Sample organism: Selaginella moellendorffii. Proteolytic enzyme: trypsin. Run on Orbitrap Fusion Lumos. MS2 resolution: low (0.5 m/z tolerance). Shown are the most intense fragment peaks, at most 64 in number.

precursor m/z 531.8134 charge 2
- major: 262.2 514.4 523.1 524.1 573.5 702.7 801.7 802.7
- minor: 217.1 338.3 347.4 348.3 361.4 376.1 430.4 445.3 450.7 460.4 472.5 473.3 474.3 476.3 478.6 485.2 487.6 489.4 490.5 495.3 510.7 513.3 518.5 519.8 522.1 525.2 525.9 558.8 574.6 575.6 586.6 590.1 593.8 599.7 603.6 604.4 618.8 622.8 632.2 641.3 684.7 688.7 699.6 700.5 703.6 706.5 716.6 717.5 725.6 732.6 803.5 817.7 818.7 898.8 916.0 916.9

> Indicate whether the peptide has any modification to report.
No, nothing to report.

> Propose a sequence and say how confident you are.
FNVELLSIK
How sure: 0.99

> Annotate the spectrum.
ion	m/z
b2	262.2
y3	347.4
b3	361.4
y4	460.4
b4-17	473.3
b4	490.5
prec-18^2	523.1
y5	573.5
y5+i	574.6
b5	603.6
b5+i	604.4
b6-17	699.6
b6-17+i	700.5
y6	702.7
y6+i	703.6
b6	716.6
b6+i	717.5
y7	801.7
y7+i	802.7

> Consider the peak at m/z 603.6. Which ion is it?
You are looking at b5 at m/z 603.6, which corresponds to the first 5 residues (FNVEL), charge 1+.

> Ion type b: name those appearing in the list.
b2, b3, b4, b5 and b6.

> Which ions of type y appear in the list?
y3, y4, y5, y6 and y7.